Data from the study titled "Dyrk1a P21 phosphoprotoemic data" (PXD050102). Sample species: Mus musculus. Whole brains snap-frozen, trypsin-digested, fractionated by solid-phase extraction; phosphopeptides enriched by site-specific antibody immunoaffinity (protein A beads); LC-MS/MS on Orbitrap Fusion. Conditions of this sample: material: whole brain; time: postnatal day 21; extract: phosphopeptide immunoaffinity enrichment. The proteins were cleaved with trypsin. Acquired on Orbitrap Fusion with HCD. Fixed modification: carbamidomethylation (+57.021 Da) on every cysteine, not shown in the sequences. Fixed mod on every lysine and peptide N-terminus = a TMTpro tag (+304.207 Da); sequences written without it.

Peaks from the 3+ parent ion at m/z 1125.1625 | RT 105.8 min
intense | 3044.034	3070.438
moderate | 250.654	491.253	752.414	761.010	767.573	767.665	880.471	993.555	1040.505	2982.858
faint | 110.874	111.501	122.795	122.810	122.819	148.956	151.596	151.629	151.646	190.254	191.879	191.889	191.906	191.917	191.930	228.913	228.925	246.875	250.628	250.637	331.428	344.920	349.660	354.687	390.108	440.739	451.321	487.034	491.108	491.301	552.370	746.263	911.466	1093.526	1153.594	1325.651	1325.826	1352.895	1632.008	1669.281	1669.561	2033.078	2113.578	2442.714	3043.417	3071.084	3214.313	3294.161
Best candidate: SSSSVQLMES(ph)S(ph)ESTNTTIEDEDTK
P(correct): 0.15
Could also be: SSSSVQLMES(ph)SES(ph)TNTTIEDEDTK (prob. 0.15); SSSSVQLMESS(ph)ES(ph)TNTTIEDEDTK (prob. 0.10); SSSSVQLMES(ph)SEST(ph)NTTIEDEDTK (prob. 0.05)
Positional isomers that this scan does not fully resolve.
Observed mass: 3372.466 Da
Fragment matches (first sequence): 451.32 is y(1), 552.37 is y(2), 911.47 is y(5), 1040.51 is y(6), 1153.59 is y(7), 752.41 is b(5), 880.47 is b(6), 993.56 is b(7)